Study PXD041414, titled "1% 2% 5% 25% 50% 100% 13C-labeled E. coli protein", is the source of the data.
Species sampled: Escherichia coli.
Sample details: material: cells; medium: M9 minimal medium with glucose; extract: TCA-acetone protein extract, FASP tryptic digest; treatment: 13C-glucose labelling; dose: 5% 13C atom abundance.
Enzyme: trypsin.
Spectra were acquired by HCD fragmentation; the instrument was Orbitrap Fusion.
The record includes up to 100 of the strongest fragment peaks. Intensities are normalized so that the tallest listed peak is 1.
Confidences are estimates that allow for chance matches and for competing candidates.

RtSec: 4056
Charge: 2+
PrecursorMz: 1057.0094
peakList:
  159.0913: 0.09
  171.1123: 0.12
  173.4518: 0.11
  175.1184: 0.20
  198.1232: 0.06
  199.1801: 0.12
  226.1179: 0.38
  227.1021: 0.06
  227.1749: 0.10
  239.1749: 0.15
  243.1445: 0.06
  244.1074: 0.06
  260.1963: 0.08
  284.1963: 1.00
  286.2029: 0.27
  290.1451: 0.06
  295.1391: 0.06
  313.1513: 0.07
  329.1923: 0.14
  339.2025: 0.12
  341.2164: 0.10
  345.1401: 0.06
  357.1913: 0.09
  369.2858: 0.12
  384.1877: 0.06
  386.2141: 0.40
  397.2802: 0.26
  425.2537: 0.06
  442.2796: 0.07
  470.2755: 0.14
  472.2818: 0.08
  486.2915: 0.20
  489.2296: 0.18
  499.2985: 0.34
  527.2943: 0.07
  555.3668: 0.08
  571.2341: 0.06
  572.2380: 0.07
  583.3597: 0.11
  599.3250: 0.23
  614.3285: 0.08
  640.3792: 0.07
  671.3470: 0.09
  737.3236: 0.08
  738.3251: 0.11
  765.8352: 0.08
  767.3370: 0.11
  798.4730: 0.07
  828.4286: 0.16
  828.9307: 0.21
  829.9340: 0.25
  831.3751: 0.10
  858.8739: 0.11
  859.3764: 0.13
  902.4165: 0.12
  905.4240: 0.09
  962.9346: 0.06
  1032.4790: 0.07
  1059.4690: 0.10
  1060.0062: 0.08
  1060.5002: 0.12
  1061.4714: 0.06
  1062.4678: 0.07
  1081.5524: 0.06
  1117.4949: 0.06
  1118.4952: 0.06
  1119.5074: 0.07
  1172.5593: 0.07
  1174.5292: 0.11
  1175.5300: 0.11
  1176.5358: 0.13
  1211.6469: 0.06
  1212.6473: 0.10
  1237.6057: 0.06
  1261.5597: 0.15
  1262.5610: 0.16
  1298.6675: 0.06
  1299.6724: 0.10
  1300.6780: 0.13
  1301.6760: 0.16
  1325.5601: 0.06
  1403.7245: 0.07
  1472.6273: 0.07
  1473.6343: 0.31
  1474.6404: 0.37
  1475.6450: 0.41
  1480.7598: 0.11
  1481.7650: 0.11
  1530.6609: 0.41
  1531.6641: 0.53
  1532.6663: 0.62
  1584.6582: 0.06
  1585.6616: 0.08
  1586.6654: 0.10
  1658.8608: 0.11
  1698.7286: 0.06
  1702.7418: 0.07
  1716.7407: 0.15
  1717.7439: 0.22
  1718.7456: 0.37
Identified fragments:
159.09,Imm-W
171.11,b2
175.12,y1
284.20,b3
329.19,y3
357.19,IWG internal
369.29,a4
386.21,y4
397.28,b4
470.28,LIWG internal
499.30,y5
555.37,a5
583.36,b5
614.33,y6
640.38,b6
671.35,y7
737.32,y15++
765.84,y16++
831.38,y8
858.87,y17++
859.38,y17++ iso1
902.42,y9
1117.49,y11
1118.50,y11 iso1
1119.51,y11 iso2
1174.53,y12
1175.53,y12 iso1
1176.54,y12 iso2
1261.56,y13
1262.56,y13 iso1
1473.63,y15
1474.64,y15 iso1
1475.65,y15 iso2
1530.66,y16
1531.66,y16 iso1
1532.67,y16 iso2
1698.73,y17-H2O
1716.74,y17
1717.74,y17 iso1
1718.75,y17 iso2
Possible identities:
* GLLIWGPDSGSQAC[+57.0215]GDIGPGR, probability 0.99
Theoretical neutral mass: 2112.0058 Da | Mass error: -0.8 ppm | Matched intensity: 57% | Protein's organism: Escherichia coli | Measured neutral mass: 2112.004 Da